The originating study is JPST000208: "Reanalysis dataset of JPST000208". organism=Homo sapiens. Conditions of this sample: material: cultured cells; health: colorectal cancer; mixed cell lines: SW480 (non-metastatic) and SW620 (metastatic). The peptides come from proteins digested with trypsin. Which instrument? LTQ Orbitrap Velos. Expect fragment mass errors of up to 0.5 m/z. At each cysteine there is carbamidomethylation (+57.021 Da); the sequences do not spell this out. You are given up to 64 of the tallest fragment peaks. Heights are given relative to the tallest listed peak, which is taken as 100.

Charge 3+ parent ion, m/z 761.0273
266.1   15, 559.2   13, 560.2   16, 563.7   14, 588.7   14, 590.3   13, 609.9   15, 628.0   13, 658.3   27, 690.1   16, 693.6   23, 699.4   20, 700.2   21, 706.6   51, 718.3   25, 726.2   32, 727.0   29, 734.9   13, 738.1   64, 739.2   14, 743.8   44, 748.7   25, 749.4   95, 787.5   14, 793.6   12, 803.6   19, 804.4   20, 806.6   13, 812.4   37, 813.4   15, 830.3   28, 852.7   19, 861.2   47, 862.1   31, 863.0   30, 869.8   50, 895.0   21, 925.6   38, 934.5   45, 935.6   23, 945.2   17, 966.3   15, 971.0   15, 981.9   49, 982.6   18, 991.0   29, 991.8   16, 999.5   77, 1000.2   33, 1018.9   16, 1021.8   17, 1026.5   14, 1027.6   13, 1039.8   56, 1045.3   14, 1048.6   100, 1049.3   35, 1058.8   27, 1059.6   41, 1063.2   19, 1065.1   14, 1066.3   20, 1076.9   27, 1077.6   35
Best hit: GKDIEDGDKFICNDDFKHK
Reliability: 99%
Modifications: only the fixed ones
Theoretical neutral mass: 2280.0481 Da
Precursor mass error: +5.2 ppm
Explained intensity: 31%
Backbone bonds with an ion: 11 of 18
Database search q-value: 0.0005
Protein: Cullin-4B (CUL4B, Q13620)
Residues: 799-817
Measured neutral mass: 2280.060 Da
Peak assignments:
- 559.2: y4
- 588.7: y9²⁺
- 726.2: y11²⁺
- 812.4: y13²⁺
- 869.8: y14²⁺
- 934.5: y15²⁺
- 1048.6: y17²⁺
- 658.3: b6
- 830.3: b8
- 609.9: b11²⁺
- 690.1: b12²⁺
- 804.4: b14²⁺
- 999.5: b17²⁺
- 266.1: y2-H2O
- 738.1: b13-H2O²⁺